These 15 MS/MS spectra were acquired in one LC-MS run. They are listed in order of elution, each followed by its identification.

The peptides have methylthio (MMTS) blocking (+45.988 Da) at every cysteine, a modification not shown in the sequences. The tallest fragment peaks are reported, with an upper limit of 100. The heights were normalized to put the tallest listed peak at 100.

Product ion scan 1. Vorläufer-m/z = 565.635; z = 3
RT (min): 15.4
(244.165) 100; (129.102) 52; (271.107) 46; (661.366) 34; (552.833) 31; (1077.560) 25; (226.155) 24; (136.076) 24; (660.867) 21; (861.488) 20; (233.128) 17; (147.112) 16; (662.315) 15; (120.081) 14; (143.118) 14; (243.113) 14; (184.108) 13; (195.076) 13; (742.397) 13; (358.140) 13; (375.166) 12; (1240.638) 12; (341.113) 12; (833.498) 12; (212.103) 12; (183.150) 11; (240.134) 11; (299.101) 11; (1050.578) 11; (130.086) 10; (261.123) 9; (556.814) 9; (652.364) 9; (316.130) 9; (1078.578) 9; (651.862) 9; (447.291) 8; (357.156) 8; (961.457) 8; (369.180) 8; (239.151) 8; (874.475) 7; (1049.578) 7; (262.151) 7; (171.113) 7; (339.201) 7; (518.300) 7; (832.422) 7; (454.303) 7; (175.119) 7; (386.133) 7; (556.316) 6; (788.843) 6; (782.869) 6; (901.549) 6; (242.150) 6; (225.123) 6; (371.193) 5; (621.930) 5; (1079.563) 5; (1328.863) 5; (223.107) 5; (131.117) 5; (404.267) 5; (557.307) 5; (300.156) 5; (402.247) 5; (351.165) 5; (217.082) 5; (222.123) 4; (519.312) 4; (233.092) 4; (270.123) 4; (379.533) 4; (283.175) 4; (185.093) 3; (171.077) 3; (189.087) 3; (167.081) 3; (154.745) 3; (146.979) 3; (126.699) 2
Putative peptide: NPYSEPDRPGKPIPK (0.90)
Calculated monoisotopic mass: 1693.8788 Da
Ions assigned:
244.165  y2
129.102  y1-18
661.366  y12^2+i
552.833  y10^2
226.155  y2-18
136.076  Y immonium
660.867  y12^2
147.112  y1
184.108  a2
195.076  b2-17
742.397  y13^2
358.140  b3-17
375.166  b3
212.103  b2
130.086  y1-17
652.364  y12-18^2+i
651.862  y12-18^2
357.156  b3-18
454.303  y4
283.175  PGK internal

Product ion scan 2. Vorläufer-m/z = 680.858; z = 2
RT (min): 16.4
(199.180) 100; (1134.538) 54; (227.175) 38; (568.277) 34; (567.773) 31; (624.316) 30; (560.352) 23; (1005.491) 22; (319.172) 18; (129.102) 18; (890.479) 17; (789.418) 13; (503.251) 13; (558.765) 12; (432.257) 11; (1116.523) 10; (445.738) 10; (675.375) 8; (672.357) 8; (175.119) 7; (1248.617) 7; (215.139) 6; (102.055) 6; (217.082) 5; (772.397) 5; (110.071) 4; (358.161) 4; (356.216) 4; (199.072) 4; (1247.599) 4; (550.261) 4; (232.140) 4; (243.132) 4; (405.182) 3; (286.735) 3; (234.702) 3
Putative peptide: IIEDTNDKLSGR (0.99)
Calculated monoisotopic mass: 1359.6994 Da
Ions assigned:
199.180  a2
1134.538  y10
227.175  b2
568.277  y10^2+i
567.773  y10^2
624.316  y11^2
560.352  y5
1005.491  y9
319.172  y3
890.479  y8
789.418  y7
503.251  y9^2
558.765  y10-18^2
432.257  y4
1116.523  y10-18
445.738  y8^2
675.375  y6
175.119  y1
215.139  IE-28 internal
102.055  E immonium
217.082  DT internal
772.397  y7-17
358.161  IED internal
356.216  b3
199.072  DT-18 internal
232.140  y2
243.132  IE internal

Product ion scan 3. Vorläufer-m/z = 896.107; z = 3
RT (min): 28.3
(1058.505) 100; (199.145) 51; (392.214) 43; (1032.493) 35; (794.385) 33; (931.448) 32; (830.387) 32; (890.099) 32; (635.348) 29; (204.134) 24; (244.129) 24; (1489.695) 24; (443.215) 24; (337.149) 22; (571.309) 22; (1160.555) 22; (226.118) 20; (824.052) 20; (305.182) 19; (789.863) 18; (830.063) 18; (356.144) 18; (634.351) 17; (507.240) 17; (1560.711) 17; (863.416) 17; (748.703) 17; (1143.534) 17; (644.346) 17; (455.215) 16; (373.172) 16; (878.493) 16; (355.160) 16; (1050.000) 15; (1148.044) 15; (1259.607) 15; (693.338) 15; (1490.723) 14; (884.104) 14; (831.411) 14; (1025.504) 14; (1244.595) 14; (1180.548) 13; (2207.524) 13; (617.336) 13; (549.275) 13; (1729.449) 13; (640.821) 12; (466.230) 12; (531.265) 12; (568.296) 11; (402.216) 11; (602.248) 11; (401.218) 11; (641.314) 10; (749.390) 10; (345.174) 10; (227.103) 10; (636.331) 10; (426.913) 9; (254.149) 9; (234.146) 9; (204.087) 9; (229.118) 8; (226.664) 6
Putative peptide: VVEDKPEEVTATEVQTHTSVDSTGK (0.99)
Calculated monoisotopic mass: 2685.2981 Da
Ions assigned:
1058.505  y20^2
199.145  b2
392.214  y4
1032.493  y10
794.385  y8
931.448  y9
890.099  prec-18^3
204.134  y2
244.129  DK internal
1489.695  y14
443.215  b4
571.309  b5
1160.555  y11
305.182  y3
830.063  y23^3
356.144  PEE internal
507.240  y5
1143.534  y11-17
455.215  b8-17^2
373.172  EDK internal
355.160  EDK-18 internal
1050.000  y20-17^2
1148.044  b21^2
1259.607  y12
693.338  y7
831.411  y16^2
1025.504  b9
1244.595  y23^2
640.821  b12-18^2
466.230  y9^2
641.314  b12-17^2
227.103  PE internal
229.118  VE internal

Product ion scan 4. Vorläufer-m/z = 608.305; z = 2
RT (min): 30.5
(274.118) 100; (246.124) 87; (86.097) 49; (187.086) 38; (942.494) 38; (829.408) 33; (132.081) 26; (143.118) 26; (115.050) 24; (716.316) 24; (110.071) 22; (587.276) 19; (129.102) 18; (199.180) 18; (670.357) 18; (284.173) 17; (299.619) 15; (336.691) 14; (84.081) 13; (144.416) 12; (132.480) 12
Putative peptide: SWLLEESSHK (0.99)
Calculated monoisotopic mass: 1214.5932 Da
Ions assigned:
274.118  b2
246.124  a2
86.097  L/I immonium
942.494  y8
829.408  y7
716.316  y6
110.071  H immonium
587.276  y5
129.102  y1-18
284.173  y2
84.081  K-17 immonium

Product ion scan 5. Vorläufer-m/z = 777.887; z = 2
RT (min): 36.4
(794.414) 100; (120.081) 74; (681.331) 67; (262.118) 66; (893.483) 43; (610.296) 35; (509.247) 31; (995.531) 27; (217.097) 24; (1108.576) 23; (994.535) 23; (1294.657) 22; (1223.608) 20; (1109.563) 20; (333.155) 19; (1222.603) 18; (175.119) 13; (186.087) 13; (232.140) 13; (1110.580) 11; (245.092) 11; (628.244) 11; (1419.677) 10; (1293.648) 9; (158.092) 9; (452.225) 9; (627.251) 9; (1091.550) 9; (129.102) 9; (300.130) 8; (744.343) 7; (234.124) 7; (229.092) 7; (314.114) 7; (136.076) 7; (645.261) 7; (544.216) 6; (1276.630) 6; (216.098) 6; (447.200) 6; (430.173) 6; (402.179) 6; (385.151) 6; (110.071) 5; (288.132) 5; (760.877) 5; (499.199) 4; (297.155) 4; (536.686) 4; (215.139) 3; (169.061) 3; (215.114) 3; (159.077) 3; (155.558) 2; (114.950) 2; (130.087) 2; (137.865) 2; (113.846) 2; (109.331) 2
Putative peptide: FNANNTVLATGGYGR (0.99)
Calculated monoisotopic mass: 1553.7587 Da
Ions assigned:
794.414  y8
120.081  F immonium
681.331  y7
262.118  b2
893.483  y9
610.296  y6
509.247  y5
995.531  y10+i
1108.576  y11
994.535  y10
333.155  b3
175.119  y1
186.087  NA internal
232.140  y2
245.092  b2-17
1293.648  y13
158.092  y1-17
452.225  y4
1091.550  y11-17
300.130  NAN internal
234.124  a2
229.092  NN internal
136.076  Y immonium
645.261  b6-17
544.216  b5-17
1276.630  y13-17
216.098  NT internal
447.200  b4
430.173  b4-17
215.114  y2-17
159.077  TG internal

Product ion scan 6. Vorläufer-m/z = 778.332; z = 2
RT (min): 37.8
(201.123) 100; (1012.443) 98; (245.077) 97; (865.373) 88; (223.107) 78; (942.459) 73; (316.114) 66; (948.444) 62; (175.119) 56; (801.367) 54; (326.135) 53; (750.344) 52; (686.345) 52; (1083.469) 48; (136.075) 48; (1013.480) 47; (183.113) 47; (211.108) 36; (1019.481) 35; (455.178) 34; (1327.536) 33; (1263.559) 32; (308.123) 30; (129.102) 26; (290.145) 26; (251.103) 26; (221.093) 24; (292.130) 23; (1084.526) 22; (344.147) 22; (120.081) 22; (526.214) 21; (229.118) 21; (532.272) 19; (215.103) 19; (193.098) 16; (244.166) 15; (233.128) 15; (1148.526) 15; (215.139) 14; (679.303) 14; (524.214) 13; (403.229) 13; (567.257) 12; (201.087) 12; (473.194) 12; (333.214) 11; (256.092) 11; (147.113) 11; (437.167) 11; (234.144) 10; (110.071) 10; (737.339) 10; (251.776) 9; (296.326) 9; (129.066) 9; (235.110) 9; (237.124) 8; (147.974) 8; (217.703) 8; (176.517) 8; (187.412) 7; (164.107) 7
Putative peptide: EVDEAFDAM[Oxidation]EIDR (0.99)
Calculated monoisotopic mass: 1554.6508 Da
Ions assigned:
201.123  a2
1012.443  y8
245.077  DE internal
865.373  y7
316.114  DEA internal
948.444  y8-64
175.119  y1
801.367  y7-64
326.135  b3-18
750.344  y6
686.345  y6-64
1083.469  y9
211.108  b2-18
1019.481  y9-64
455.178  b4-18
1327.536  y11
290.145  y2
344.147  b3
120.081  F immonium
526.214  b5-18
229.118  b2
532.272  y4
215.103  VD internal
1148.526  y10-64
679.303  y5
403.229  y3
201.087  EA internal
473.194  b4

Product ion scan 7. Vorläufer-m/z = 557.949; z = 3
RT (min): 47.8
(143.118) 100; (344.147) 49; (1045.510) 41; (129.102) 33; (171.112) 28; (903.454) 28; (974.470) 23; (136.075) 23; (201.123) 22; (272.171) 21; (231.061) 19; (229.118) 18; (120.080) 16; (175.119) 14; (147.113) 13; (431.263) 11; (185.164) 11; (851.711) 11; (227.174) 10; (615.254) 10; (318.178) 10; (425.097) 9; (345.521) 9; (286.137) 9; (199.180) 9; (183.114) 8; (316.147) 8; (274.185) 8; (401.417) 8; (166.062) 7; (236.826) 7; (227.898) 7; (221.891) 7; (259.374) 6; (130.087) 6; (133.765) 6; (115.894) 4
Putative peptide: AVDDLLAAGDHYIGNK (0.90)
Calculated monoisotopic mass: 1670.8264 Da
Ions assigned:
143.118  a2
344.147  DDL internal
1045.510  y10
129.102  y1-18
171.112  b2
974.470  y9
136.075  Y immonium
201.123  DL-28 internal
231.061  DD internal
229.118  DL internal
147.113  y1
431.263  y4
227.174  LL internal
318.178  y3
286.137  b3
199.180  LL-28 internal
130.087  y1-17

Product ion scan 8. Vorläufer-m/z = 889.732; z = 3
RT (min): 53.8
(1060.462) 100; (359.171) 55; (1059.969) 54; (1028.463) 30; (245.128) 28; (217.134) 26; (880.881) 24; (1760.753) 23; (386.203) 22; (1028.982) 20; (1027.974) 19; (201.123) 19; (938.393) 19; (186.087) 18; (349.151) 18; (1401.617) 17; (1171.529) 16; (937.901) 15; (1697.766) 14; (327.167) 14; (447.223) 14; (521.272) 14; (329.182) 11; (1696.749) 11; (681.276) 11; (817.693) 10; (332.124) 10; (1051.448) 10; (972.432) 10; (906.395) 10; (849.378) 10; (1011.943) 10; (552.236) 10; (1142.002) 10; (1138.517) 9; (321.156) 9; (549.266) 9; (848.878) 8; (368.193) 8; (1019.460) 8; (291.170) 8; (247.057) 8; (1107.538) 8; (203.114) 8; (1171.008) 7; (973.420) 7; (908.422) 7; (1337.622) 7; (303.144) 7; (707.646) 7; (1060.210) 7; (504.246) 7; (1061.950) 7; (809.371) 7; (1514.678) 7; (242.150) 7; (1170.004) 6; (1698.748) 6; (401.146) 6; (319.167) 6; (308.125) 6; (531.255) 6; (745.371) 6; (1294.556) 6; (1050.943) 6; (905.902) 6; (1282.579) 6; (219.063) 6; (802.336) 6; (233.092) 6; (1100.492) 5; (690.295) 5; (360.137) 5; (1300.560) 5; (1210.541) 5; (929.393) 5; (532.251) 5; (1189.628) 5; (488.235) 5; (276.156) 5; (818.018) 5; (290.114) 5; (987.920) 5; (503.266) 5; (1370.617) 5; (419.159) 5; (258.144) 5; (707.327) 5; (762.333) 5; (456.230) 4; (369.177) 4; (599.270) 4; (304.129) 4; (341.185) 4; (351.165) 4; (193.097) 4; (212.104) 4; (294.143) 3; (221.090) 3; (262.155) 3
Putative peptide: SLQGYPFNPCLTEAQYKEM[Oxidation]EEK (0.99)
Calculated monoisotopic mass: 2666.1703 Da
Ions assigned:
359.171  PFN internal
1059.969  y17^2
880.881  y14^2
1760.753  y14
386.203  b4
201.123  b2
349.151  QGY internal
1401.617  y11
1171.529  y9
937.901  y15^2
1697.766  y14-64+i
521.272  a5
329.182  b3
1696.749  y14-64
681.276  y5
1051.448  y17-17^2
972.432  y7
906.395  y15-64^2+i
849.378  y14-64^2+i
552.236  y4
549.266  b5
848.878  y14-64^2
368.193  b4-18
1107.538  y9-64
1337.622  y11-64
809.371  y6
1170.004  y19^2
531.255  b5-18
745.371  y6-64
905.902  y15-64^2
1100.492  y8
1300.560  y10
929.393  y15-17^2
488.235  y4-64
276.156  y2
258.144  y2-18
369.177  b4-17

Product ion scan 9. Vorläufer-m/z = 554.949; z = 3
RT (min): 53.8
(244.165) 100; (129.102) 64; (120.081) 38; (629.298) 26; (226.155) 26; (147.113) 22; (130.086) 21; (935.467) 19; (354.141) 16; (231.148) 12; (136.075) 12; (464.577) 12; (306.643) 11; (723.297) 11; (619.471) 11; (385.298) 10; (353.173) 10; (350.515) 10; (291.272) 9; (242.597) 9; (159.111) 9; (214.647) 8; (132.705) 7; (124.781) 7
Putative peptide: KFSEHVNEMFGLPK (0.90)
Calculated monoisotopic mass: 1661.8236 Da
Ions assigned:
244.165  y2
129.102  y1-18
120.081  F immonium
629.298  b5
226.155  y2-18
147.113  y1
130.086  y1-17
935.467  y8
354.141  SEH internal
306.643  b5-17^2

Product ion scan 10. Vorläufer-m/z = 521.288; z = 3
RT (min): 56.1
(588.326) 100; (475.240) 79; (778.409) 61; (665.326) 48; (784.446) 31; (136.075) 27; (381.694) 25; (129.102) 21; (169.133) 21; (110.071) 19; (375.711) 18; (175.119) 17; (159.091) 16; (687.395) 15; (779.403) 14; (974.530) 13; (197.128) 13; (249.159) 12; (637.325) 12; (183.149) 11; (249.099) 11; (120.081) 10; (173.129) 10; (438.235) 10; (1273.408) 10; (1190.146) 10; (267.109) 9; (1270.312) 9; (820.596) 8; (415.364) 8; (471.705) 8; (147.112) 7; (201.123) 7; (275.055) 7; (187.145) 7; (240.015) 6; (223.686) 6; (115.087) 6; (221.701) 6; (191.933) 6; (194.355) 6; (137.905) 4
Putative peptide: LGVEHEIPVLGGWR (0.90)
Calculated monoisotopic mass: 1560.8413 Da
Ions assigned:
588.326  y5
475.240  y4
778.409  b7
665.326  b6
784.446  y7
169.133  PV-28 internal
110.071  H immonium
175.119  y1
159.091  W immonium
687.395  y6
974.530  b9
197.128  PV internal
249.099  EH-18 internal
438.235  b8^2
267.109  EH internal

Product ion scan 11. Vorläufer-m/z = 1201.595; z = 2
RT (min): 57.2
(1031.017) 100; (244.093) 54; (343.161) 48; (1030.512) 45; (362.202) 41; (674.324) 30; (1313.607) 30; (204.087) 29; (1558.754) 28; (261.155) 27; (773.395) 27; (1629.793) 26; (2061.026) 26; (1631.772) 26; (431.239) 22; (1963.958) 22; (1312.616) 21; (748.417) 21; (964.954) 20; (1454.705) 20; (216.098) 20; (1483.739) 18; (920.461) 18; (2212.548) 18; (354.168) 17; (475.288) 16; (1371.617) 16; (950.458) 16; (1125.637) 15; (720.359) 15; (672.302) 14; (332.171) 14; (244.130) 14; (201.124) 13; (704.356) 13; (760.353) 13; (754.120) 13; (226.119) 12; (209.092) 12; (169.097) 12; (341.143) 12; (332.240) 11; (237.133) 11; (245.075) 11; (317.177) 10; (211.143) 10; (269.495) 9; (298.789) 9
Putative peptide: NEVPPHVFAVSDGAYVNMLTNK (0.90)
Calculated monoisotopic mass: 2401.1736 Da
Ions assigned:
1031.017  y19^2+i
244.093  b2
343.161  b3
1030.512  y19^2
362.202  y3
674.324  b6
261.155  y2
773.395  b7
1629.793  y15
431.239  VPPH internal
1312.616  y12
216.098  a2
920.461  b8
475.288  y4
332.171  PPH internal
244.130  y2-17

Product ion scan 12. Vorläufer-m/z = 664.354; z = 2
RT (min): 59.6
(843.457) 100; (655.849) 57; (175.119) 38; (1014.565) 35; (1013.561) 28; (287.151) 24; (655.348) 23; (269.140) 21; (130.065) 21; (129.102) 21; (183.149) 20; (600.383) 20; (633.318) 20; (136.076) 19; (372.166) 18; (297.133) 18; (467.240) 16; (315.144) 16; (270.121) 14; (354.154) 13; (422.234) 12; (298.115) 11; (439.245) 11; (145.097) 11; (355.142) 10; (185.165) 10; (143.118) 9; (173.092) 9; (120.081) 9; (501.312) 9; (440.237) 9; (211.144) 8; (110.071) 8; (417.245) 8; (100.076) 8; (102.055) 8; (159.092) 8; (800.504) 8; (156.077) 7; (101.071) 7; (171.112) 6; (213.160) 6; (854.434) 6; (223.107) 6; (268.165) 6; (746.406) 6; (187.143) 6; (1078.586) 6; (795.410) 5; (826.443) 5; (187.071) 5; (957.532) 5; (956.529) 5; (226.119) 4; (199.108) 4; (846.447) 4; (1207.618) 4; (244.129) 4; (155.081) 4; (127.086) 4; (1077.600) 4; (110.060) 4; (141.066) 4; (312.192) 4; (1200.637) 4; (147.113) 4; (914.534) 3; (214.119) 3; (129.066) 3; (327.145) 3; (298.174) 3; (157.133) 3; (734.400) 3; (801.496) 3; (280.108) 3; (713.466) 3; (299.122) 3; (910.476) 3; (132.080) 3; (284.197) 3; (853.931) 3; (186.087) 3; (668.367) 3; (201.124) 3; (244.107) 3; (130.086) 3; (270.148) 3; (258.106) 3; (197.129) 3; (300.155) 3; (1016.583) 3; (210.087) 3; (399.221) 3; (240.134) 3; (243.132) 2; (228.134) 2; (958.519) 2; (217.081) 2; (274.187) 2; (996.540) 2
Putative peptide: QWGLPISELER (0.99)
Calculated monoisotopic mass: 1326.6932 Da
Ions assigned:
843.457  y7
175.119  y1
1014.565  y9+i
1013.561  y9
287.151  a2
655.348  prec-18^2
183.149  LP-28 internal
633.318  y5
372.166  b3
297.133  b2-18
467.240  b4-18
315.144  b2
354.154  b3-18
422.234  y7^2
298.115  b2-17
355.142  b3-17
143.118  GL-28 internal
211.144  LP internal
417.245  y3
102.055  E immonium
159.092  W immonium
101.071  a1
171.112  GL internal
268.165  GLP internal
746.406  y6
298.174  PIS internal
201.124  IS internal
244.107  WG internal
243.132  EL internal
217.081  SE internal
996.540  y9-17
Likely also present: ATLGEADKEYNSIVNLVR, charge 3, m/z 664.69; its peaks: b2 173.092, y2 274.187, y4 501.312, y5 600.383, y6 713.466, y8 914.534, y9 1077.600

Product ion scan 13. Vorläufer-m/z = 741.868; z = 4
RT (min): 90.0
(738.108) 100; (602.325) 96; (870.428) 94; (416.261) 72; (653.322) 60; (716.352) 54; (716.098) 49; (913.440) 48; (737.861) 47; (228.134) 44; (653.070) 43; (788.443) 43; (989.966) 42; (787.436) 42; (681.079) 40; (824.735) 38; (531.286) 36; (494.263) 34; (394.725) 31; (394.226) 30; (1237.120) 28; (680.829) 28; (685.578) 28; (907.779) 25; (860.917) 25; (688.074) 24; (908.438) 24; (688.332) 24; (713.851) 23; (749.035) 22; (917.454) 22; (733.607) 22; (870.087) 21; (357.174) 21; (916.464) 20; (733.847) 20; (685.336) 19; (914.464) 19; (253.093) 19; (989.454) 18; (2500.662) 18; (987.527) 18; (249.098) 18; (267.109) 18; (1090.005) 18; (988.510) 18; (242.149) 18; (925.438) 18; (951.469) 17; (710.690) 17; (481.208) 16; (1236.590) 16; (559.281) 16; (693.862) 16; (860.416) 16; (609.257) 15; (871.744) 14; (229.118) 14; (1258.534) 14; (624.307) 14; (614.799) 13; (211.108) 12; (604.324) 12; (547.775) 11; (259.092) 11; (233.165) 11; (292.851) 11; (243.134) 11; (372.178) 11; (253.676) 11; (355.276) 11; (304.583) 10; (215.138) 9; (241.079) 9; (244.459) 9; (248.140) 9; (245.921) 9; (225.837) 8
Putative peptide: NLEHDIDNIREQLEEEAEGKADLQR (0.90)
Calculated monoisotopic mass: 2963.4221 Da
Ions assigned:
602.325  y5
416.261  y3
228.134  b2
787.436  y7
531.286  y4
494.263  y9^2
394.725  y7^2+i
394.226  y7^2
860.917  b14^2+i
870.087  y22^3
357.174  b3
989.454  b16^2
987.527  y9
860.416  b14^2
609.257  b5
614.799  y11-17^2
211.108  b2-17
372.178  LEE internal

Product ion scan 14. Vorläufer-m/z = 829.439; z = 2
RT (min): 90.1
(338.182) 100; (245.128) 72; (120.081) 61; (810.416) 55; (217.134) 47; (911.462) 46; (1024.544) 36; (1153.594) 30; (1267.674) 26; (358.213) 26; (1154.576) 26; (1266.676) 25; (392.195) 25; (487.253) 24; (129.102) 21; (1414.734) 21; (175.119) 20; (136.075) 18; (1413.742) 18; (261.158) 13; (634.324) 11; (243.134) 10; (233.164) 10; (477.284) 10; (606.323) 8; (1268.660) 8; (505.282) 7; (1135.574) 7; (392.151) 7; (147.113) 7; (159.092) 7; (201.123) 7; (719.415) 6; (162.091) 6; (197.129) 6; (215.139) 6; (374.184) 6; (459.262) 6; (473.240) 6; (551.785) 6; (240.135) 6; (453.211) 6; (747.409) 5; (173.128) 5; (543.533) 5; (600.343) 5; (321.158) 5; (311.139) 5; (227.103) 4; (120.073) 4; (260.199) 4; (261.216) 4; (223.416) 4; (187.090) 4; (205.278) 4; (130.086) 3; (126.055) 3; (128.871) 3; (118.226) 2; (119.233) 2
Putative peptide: FPFLELTPLFDYR (0.99)
Calculated monoisotopic mass: 1656.8552 Da
Ions assigned:
338.182  y2
245.128  b2
120.081  F immonium
810.416  y6
217.134  a2
911.462  y7
1024.544  y8
1153.594  y9
1267.674  y10+i
358.213  PFL internal
1266.676  y10
392.195  b3
487.253  PFLE internal
1414.734  y11+i
175.119  y1
136.075  Y immonium
1413.742  y11
261.158  FL internal
634.324  b5
243.134  LE internal
233.164  FL-28 internal
477.284  a4
505.282  b4
1135.574  y9-18
719.415  a6
197.129  LT-18 internal
215.139  LT internal
374.184  b3-18
459.262  TPLF internal
473.240  PLFD internal
453.211  y3
747.409  b6
600.343  PFLEL internal
321.158  y2-17

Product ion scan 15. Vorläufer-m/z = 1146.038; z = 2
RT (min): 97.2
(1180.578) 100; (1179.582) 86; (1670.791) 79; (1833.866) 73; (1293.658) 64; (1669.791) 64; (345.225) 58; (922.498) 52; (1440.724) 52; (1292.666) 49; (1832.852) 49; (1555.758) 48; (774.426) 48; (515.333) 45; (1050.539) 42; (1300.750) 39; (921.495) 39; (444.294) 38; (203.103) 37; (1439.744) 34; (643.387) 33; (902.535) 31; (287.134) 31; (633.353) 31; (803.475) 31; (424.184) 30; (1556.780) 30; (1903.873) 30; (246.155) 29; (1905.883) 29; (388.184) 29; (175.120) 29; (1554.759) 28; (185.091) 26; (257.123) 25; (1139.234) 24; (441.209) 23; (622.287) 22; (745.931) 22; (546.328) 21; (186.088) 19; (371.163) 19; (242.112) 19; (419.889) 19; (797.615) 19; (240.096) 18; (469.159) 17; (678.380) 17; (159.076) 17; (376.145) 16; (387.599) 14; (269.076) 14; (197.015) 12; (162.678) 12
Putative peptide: TTGQAYDDFIEEFMQAVVAR (0.99)
Calculated monoisotopic mass: 2290.0576 Da
Ions assigned:
1180.578  y10+i
1179.582  y10
1670.791  y14+i
1833.866  y15+i
1669.791  y14
345.225  y3
1292.666  y11
1832.852  y15
1555.758  y13+i
774.426  y7
515.333  y5
1050.539  y9
921.495  y8
444.294  y4
203.103  b2
1439.744  y12
643.387  y6
287.134  TGQ internal
1903.873  y16
246.155  y2
388.184  b4
175.120  y1
1554.759  y13
185.091  b2-18
257.123  GQA internal
441.209  b5-18
622.287  b6
186.088  GQ internal
371.163  b4-17
242.112  b3-18
159.076  TG internal

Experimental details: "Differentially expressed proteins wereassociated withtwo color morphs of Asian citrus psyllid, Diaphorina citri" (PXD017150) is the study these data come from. The material is from Diaphorina citri. The study compares protein profiles of blue and non-blue (gray and yellow) color morphs of the Asian citrus psyllid, which differ in flight capacity and in how efficiently they transmit the Huanglongbing-associated bacterium. It also asks how infection with that bacterium changes the abundance of immunity-related proteins in each morph. Whole psyllids cryoground, TCA/acetone precipitation, urea/TEAB resuspension, DTT reduction, MMTS alkylation, trypsin digestion, MCX SPE cleanup; LC-MS/MS on a Q Exactive. Digest: trypsin. Data were collected on Q Exactive.